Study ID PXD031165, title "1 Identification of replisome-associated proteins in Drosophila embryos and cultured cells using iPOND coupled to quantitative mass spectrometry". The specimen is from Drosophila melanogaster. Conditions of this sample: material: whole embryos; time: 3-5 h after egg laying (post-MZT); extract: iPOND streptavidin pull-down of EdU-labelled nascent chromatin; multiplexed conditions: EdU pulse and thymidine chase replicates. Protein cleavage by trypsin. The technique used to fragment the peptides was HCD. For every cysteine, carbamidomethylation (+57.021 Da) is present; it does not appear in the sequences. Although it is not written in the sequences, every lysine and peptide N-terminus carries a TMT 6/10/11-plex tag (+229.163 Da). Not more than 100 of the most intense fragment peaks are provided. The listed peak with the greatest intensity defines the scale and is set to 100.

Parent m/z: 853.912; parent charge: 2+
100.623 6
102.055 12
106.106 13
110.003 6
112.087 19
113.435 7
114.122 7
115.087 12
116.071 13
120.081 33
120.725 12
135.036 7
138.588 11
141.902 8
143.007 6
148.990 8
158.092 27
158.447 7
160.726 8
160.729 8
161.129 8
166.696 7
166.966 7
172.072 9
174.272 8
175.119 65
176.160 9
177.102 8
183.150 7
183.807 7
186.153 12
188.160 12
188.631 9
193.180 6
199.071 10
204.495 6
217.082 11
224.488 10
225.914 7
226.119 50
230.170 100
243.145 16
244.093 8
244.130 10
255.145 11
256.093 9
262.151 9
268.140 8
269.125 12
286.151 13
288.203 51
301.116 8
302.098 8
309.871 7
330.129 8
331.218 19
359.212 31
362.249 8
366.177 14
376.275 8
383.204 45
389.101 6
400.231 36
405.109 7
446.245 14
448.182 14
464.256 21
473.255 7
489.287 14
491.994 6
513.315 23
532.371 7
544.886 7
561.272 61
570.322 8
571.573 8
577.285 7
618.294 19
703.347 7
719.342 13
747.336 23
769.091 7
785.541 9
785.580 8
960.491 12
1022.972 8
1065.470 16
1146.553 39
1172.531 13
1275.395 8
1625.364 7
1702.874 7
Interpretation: ESN[+0.9840]GEFGNELPQR
P(correct): 99%
Formula: C69[13C]4H112N19[15N]O27; Theoretical neutral mass: 1705.8110 Da; Matched intensity: 48%; Cleavages seen: 9 of 12; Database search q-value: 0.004; Precursor neutral mass: 1705.809 Da
Fragment assignments: [(102.055, "Imm-E"), (112.087, "Imm-R-NH3"), (120.081, "Imm-F"), (158.092, "y_1-NH3"), (175.119, "y_1"), (230.170, "tag ion"), (286.151, "y_2-NH3"), (301.116, "int(GNE)"), (302.098, "int(N[+0.9840]GE)"), (331.218, "a_1"), (359.212, "b_1"), (383.204, "y_3-NH3"), (400.231, "y_3"), (446.245, "b_2"), (448.182, "int(EFGN)"), (513.315, "y_4"), (561.272, "b_3"), (618.294, "b_4"), (719.342, "a_5"), (747.336, "b_5"), (960.491, "y_8"), (1065.470, "b_8"), (1146.553, "y_10")]